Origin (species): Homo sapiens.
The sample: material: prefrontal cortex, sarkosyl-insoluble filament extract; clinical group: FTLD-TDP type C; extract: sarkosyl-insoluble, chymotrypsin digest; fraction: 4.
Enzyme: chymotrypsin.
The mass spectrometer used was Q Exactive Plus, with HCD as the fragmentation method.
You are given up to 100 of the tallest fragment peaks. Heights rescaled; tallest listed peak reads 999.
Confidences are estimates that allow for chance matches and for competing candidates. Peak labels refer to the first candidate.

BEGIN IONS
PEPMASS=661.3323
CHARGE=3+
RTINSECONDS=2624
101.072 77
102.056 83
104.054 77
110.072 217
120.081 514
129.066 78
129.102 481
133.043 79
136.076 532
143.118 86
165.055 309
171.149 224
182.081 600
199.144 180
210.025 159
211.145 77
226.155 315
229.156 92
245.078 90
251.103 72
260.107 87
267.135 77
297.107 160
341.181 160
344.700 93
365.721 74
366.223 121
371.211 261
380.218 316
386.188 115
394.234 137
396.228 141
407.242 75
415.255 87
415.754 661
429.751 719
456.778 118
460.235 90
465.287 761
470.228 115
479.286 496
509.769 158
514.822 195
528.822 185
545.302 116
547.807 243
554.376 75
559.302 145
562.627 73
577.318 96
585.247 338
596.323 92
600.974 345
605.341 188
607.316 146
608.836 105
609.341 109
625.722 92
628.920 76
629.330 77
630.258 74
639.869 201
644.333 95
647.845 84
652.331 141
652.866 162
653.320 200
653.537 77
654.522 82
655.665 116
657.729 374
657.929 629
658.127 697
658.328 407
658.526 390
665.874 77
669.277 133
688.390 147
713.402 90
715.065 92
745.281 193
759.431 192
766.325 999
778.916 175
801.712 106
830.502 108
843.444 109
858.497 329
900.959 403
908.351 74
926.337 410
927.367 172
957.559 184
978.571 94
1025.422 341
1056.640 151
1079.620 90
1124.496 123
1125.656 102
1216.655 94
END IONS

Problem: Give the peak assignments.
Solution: 101.072 a(2) | 102.056 imm. E | 120.081 imm. F | 129.066 b(2) | 133.043 imm. C(cam) | 136.076 imm. Y | 182.081 y(1) | 297.107 y(2) | 341.181 int. PKD | 344.700 b(6)++ | 371.211 b(7)-H2O++ | 380.218 b(7)++ | 386.188 b(4)-H2O | 429.751 b(8)++ | 470.228 int. PKDE | 479.286 b(9)++ | 528.822 b(10)++ | 608.836 b(11)++ | 609.341 b(11)++ M+1 | 655.665 prec-NH3+++ | 669.277 y(5) | 688.390 b(6) | 759.431 b(7) | 766.325 y(6) | 778.916 b(14)++ | 830.502 a(8) | 843.444 b(15)++ | 858.497 b(8) | 900.959 b(16)++ | 908.351 y(7)-H2O | 957.559 b(9) | 1025.422 y(8) | 1056.640 b(10) | 1124.496 y(9) | 1216.655 b(11)

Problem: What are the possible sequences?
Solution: AGFQRKAVVVC(+57.02)PKDEDY
Est. probability: 99%

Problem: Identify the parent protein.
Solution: Heterogeneous nuclear ribonucleoprotein U (HNRNPU, Q00839), residues 597 to 613.

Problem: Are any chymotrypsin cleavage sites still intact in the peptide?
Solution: The missed-cleavage count is 1, with no cut after F3.